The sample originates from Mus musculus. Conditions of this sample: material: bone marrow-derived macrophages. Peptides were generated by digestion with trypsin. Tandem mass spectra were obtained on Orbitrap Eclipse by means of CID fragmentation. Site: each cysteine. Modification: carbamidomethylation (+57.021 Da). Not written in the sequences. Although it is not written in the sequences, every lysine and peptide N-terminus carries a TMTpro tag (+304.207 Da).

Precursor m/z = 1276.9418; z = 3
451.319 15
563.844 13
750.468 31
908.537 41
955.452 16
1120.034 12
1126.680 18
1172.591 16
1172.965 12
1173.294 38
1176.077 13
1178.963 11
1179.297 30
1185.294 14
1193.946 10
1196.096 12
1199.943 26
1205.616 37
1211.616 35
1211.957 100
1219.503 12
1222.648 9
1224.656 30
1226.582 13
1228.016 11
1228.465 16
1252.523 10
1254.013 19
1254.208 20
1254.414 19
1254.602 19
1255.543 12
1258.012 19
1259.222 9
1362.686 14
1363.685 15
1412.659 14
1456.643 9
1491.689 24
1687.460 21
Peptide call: HQVRT(+79.97)PS(+79.97)PLALEDTVELSS(+79.97)PPLS(+79.97)PTTK
Confidence: uncertain, 45%
Observed mass: 3827.804 Da
Identified fragments: y1 (451.319), y8-H3PO4^2 (563.844), y4 (750.468), b5-H3PO4 (908.537), y8-H3PO4 (1126.680), b7-H3PO4 (1172.591), b17^2 (1176.077), y8 (1224.656)